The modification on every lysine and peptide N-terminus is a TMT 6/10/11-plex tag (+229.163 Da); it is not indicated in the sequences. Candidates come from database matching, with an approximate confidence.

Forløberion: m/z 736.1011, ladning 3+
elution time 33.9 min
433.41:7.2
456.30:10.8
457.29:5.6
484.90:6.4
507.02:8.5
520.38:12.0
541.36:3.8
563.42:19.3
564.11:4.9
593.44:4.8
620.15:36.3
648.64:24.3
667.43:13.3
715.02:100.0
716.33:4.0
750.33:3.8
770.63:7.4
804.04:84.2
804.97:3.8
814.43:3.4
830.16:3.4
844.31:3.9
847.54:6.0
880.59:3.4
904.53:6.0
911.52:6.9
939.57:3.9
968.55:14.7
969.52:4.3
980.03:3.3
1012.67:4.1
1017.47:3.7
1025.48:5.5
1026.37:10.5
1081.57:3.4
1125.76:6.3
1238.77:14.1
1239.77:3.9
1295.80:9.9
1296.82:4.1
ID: TRGQIQVILGPM(ox)FSGK - 99%
PTMs: oxidation on M12
Molecular formula: C93[13C]8H170N24[15N]2O26S
Calculated monoisotopic mass: 2205.2709 Da
Error: +4.8 ppm
Share of listed intensity explained: 46%
Cleavages seen: 8 of 15
Measured neutral mass: 2205.281 Da
Order not fixed by the main ion series: T1-V7, G15-K16
Annotated peaks: 433.41: y2 | 520.38: y3 | 667.43: y4 | 814.43: y5 | 911.52: y6 | 456.30: y6^2 | 968.55: y7 | 484.90: y7^2 | 1081.57: y8 | 541.36: y8^2 | 1012.67: b7 | 507.02: b7^2 | 1125.76: b8 | 563.42: b8^2 | 1238.77: b9 | 620.15: b9^2 | 1295.80: b10 | 648.64: b10^2 | 770.63: b12^2 | 969.52: y7+i | 1239.77: b9+i | 1296.82: b10+i

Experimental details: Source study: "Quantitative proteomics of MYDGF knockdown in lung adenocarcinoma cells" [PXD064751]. The sample originates from Homo sapiens. The protease used was trypsin. The measurements used Orbitrap Fusion Lumos as the mass spectrometer and CID for fragmentation. MS2 resolution: low (0.5 m/z tolerance).